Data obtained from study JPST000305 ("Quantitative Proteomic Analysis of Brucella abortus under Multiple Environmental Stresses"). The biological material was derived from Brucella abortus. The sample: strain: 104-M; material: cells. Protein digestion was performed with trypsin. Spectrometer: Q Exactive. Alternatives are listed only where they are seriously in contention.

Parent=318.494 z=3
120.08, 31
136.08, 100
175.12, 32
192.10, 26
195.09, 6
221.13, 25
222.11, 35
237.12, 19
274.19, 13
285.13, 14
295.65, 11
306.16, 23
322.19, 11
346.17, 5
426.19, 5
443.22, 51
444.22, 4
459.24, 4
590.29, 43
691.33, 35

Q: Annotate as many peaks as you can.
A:
136.08	imm. Y
443.22	y(3)
590.29	y(4)
691.33	y(5)
222.11	y(3) 2+
175.12	y(1)
120.08	imm. F
306.16	y(2)
285.13	int FH
295.65	y(4) 2+
426.19	y(3)-NH3
346.17	y(5) 2+

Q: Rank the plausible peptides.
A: VYTFHMR, probability 0.99

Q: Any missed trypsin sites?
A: No.